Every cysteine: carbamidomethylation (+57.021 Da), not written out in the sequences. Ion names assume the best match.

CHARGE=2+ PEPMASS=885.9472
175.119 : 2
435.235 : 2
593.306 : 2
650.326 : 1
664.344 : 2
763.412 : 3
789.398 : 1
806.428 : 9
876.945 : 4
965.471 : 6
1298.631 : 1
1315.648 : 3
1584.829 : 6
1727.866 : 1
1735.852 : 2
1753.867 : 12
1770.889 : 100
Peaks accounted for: y1 +R at 175.12, y3 +PY at 435.24, y7 at 806.43, y12 at 1315.65, y15 +LGV at 1584.83, b6 at 593.31, b7 +A at 664.34, b8 +V at 763.41, b10 +SD at 965.47, y7-NH3 at 789.40, y12-NH3 at 1298.63, parent-H2O++ at 876.95, parent at 1770.89
Suggested sequence: GELGVHAVSDGGTRPYR, 0.99
Elemental formula: C75H119N25O25
Calculated monoisotopic mass: 1769.8809 Da
Mass error: -0.6 ppm
Intensity explained: 89%
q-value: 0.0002

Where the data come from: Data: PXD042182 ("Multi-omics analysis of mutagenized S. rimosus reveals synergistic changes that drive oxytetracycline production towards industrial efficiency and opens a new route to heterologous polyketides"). Sample origin: Streptomyces rimosus subsp. rimosus. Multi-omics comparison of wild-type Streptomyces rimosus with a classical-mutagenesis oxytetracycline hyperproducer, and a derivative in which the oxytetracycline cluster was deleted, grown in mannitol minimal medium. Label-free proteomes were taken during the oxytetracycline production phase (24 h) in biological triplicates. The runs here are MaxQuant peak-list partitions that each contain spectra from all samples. Sample details: material: cells. Proteolysis was carried out with trypsin. The experiment used Q Exactive HF as its mass spectrometer. Peaks come from MaxQuant's processed lists, in which most multiply charged fragments are given as 1+.